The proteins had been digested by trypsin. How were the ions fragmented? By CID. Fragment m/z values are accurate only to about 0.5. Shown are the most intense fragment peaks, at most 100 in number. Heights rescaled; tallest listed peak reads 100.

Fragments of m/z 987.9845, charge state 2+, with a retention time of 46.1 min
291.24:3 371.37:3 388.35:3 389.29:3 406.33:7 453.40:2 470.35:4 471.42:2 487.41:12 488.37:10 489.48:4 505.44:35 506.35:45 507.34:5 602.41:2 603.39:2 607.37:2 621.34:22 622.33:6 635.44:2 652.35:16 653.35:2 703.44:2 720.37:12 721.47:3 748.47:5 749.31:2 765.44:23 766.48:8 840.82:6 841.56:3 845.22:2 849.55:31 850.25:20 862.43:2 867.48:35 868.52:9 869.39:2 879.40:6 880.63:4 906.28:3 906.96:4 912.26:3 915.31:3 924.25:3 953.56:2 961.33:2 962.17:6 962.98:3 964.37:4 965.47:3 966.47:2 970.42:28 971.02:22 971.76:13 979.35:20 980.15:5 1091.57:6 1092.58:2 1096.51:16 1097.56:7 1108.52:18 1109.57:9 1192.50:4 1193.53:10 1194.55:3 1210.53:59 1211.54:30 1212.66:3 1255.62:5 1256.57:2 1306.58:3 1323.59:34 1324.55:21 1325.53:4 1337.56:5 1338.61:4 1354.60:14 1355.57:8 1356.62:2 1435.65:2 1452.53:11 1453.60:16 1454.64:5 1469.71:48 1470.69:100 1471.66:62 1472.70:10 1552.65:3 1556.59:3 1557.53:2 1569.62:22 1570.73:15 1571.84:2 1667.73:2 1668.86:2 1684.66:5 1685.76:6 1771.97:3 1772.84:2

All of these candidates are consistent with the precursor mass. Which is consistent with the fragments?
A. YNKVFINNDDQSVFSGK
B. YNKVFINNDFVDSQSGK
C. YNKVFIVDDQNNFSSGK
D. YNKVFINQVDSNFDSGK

B: YNKVFINNDFVDSQSGK.

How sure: confident
What each peak is:
y3: 291.24
b3-H2O: 388.35
b3: 406.33
b4-H2O: 487.41
b4: 505.44
y5: 506.35
y5 M+1: 507.34
y6: 621.34
y6 M+1: 622.33
b5-NH3: 635.44
b5: 652.35
b5 M+1: 653.35
y7: 720.37
y7 M+1: 721.47
b6-NH3: 748.47
b6-NH3 M+1: 749.31
b6: 765.44
b6 M+1: 766.48
y15++: 849.55
b7-NH3: 862.43
y8: 867.48
y8 M+1: 868.52
b7: 879.40
y9-H2O: 964.37
b9-NH3: 1091.57
b9-NH3 M+1: 1092.58
y10: 1096.51
y10 M+1: 1097.56
b9: 1108.52
b9 M+1: 1109.57
y11-H2O: 1192.50
y11-NH3: 1193.53
y11-NH3 M+1: 1194.55
y11: 1210.53
y11 M+1: 1211.54
b10: 1255.62
b10 M+1: 1256.57
y12-NH3: 1306.58
y12: 1323.59
y12 M+1: 1324.55
b11: 1354.60
b11 M+1: 1355.57
y13-NH3: 1453.60
y13-NH3 M+1: 1454.64
b12: 1469.71
y13: 1470.69
y13 M+1: 1471.66
y14-NH3: 1552.65
y14: 1569.62
y14 M+1: 1570.73
b14-NH3: 1667.73
b14-NH3 M+1: 1668.86
b14: 1684.66
b14 M+1: 1685.76
b15: 1771.97
b15 M+1: 1772.84